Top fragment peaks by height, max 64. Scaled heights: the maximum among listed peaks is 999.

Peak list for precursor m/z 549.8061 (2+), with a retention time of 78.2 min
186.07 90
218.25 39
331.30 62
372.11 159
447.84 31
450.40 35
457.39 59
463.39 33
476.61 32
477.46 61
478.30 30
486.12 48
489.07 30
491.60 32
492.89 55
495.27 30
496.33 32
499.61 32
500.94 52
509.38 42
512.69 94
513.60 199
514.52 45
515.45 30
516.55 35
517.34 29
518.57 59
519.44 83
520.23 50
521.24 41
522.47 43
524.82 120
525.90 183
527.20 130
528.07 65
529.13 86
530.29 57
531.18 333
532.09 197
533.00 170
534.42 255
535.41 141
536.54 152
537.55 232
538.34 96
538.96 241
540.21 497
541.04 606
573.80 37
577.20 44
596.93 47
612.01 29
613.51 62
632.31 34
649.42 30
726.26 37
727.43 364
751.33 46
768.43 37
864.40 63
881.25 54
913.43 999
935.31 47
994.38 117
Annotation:
450.40: y4
613.51: y5
727.43: y6
913.43: y7
186.07: b2
372.11: b3
486.12: b4
649.42: b5
632.31: b5-NH3
541.04: precursor-H2O²⁺
Plausible peptides:
#1 NAWNYLIAK(+6.02) | 98%
Mods: a heavy SILAC label on K9
Precursor mass error: +1.0 ppm
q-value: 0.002
Residues the ladder does not order: N1-A2, L6-K9

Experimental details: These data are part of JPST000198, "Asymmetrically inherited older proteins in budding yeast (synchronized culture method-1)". The sample was prepared from Saccharomyces cerevisiae. The study looks for older proteins that are asymmetrically kept by budding yeast mother cells during division. Cells were synchronized in G1 with alpha-factor mating pheromone, then grown through one cycle while newly made proteins were labelled with a stable isotope amino acid. Mother and daughter cells were then separated and analysed in three datasets, each split into fractions. The sample: material: daughter cells; treatment: alpha-factor synchronization; time: one cell cycle after G1 release; fraction: fraction 20. Protein cleavage by trypsin. Source instrument: LTQ Orbitrap. Fragment tolerance: 0.5 m/z.